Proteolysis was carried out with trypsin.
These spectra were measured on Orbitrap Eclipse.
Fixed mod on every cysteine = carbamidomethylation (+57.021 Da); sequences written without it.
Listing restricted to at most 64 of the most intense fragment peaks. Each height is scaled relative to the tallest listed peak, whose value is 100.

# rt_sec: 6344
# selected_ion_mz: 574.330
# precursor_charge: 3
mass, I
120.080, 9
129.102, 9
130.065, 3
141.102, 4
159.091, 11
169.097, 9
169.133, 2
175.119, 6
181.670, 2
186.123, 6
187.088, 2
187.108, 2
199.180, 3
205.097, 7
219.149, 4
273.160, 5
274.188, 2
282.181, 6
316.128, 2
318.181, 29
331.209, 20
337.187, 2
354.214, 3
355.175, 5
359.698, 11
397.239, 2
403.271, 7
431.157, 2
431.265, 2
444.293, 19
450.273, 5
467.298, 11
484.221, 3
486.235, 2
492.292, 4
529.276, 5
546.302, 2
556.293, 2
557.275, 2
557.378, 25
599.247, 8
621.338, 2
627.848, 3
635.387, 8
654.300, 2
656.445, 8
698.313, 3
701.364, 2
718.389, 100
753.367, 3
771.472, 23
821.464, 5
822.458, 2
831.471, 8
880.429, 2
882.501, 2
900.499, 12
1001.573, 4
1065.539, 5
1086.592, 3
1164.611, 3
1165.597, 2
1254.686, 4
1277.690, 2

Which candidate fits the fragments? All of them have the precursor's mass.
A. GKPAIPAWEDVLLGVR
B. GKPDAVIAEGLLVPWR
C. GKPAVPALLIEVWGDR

A, GKPAIPAWEDVLLGVR.

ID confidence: 99%
Peak annotations: 159.091 [W immonium], 169.097 [b2-NH3], 175.119 [y1], 186.123 [b2], 274.188 [y2], 282.181 [internal PAI], 316.128 [internal WE], 331.209 [y3], 337.187 [b4-NH3], 354.214 [b4], 355.175 [internal PAW], 431.157 [internal WED], 444.293 [y4], 450.273 [b5-NH3], 467.298 [b5], 484.221 [internal PAWE], 557.378 [y5], 599.247 [internal PAWED], 627.848 [y11²⁺], 635.387 [b7], 656.445 [y6], 698.313 [internal PAWEDV], 771.472 [y7], 821.464 [b8], 882.501 [y8-H2O], 1065.539 [b10], 1086.592 [y9], 1164.611 [b11], 1254.686 [y11], 1277.690 [b12]
Looks chimeric with: FGLIPEFIGR (2+, m/z 574.83): 205.097 [b2], 318.181 [b3], 431.265 [b4], 492.292 [y4], 621.338 [y5], 718.389 [y6], 831.471 [y7], 1001.573 [y9]